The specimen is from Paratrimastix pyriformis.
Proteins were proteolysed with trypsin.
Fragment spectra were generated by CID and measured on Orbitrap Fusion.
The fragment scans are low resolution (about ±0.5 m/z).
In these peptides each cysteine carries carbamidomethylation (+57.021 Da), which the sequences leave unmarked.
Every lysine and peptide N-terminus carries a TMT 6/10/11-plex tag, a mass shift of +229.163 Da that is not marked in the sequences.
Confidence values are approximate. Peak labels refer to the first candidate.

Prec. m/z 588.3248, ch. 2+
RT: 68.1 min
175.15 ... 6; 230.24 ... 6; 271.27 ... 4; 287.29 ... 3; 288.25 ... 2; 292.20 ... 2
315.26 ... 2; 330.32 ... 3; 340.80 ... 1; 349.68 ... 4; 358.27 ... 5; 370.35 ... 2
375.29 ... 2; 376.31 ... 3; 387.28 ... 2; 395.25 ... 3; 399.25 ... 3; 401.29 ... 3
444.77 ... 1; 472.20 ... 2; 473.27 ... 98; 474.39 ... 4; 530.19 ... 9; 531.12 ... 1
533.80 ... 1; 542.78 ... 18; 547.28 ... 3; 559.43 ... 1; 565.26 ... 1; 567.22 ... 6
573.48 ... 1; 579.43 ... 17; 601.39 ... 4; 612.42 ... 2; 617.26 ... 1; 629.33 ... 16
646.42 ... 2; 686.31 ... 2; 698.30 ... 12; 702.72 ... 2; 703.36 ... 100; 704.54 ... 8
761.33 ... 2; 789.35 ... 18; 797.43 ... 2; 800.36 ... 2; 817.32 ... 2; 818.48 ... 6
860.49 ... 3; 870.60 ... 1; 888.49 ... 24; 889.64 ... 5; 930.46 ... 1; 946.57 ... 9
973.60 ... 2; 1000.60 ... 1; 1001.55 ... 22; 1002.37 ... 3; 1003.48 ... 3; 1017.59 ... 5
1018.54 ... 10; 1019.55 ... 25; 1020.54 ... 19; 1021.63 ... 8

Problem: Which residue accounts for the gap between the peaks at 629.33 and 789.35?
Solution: Measured gap 160.02 versus residue mass 160.03: a match to cysteine (C) with carbamidomethylation.

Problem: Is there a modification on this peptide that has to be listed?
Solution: No modification to report.

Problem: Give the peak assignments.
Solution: 175.15 is y1+ +R, 288.25 is y2+ +L, 387.28 is y3+ +V, 547.28 is y4+ +C, 703.36 is y6+ +GV, 818.48 is y7+ +D, 287.29 is b1+ +G, 358.27 is b2+ +A, 473.27 is b3+ +D, 530.19 is b4+ +G, 629.33 is b5+ +V, 789.35 is b6+ +C, 888.49 is b7+ +V, 1001.55 is b8+ +L, 271.27 is y2-NH3+, 370.35 is y3-NH3+, 330.32 is a2+, 601.39 is a5+, 860.49 is a7+, 579.43 is p-H2O++, 474.39 is b3+ 13C, 531.12 is b4+ 13C, 704.54 is y6+ 13C, 889.64 is b7+ 13C, 1002.37 is b8+ 13C

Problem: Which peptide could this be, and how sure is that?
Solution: GADGVCVLR (99%)